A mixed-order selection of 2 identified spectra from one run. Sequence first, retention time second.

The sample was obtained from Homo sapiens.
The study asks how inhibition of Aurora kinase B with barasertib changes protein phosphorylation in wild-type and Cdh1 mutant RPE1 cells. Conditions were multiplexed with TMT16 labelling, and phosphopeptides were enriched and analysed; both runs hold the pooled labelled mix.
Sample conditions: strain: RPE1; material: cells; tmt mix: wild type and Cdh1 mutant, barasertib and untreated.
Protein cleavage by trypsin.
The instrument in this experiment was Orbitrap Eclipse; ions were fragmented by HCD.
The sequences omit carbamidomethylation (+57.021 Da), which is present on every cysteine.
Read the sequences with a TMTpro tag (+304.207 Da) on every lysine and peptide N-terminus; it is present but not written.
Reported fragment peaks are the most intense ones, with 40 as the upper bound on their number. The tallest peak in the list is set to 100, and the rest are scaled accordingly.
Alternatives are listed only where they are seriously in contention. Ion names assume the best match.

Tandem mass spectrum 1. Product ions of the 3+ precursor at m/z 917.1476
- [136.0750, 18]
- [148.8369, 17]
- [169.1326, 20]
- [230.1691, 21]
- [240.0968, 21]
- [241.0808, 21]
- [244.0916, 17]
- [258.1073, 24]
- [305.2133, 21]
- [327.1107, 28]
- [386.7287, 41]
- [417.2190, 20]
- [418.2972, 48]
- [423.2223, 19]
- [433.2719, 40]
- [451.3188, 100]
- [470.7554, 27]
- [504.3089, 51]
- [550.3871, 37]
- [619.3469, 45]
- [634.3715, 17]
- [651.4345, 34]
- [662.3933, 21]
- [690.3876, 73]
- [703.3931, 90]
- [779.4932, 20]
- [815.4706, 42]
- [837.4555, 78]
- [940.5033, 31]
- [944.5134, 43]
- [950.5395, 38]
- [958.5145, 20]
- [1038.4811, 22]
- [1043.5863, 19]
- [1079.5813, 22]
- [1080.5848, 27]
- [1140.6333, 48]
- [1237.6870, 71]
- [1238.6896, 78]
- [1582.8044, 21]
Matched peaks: 451.3188 = y(1), 550.3871 = y(2), 651.4345 = y(3), 779.4932 = y(4), 433.2719 = b(1), 504.3089 = b(2), 690.3876 = b(3), 837.4555 = b(4), 950.5395 = b(5), 1079.5813 = b(6), 662.3933 = a(3), 136.0750 = imm Y, 305.2133 = whole tag, 1080.5848 = b(6) isotope
Proposed peptide: QAWFIENEEQEYVQTVK
How sure: high, 99%
RT: 85.7 min

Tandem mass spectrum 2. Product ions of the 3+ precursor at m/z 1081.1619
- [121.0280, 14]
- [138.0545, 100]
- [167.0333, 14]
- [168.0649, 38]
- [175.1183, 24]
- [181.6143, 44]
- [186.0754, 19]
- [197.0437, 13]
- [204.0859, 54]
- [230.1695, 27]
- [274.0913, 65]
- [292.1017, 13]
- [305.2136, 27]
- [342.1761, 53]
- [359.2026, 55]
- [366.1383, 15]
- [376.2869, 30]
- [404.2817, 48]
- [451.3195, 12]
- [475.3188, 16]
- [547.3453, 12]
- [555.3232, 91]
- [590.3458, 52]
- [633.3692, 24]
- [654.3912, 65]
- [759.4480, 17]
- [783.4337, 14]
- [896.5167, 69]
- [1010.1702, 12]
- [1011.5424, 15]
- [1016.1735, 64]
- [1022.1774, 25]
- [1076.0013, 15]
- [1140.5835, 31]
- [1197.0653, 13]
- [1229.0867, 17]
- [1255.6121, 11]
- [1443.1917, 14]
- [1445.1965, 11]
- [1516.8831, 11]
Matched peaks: 175.1183 = y(1), 359.2026 = y(3), 555.3232 = y(5), 654.3912 = y(6), 783.4337 = y(7), 896.5167 = y(8), 1011.5424 = y(9), 1140.5835 = y(10), 1255.6121 = y(11), 404.2817 = b(1), 475.3188 = b(2), 590.3458 = b(3), 547.3453 = b(5)^2, 633.3692 = b(7)^2, 342.1761 = y(3)-NH3, 376.2869 = a(1), 305.2136 = whole tag
Proposed peptide: VADAKGDS[Phospho]ES[Phospho]EEDEDLEVPVPSR
How sure: high, 99%
RT: 62.7 min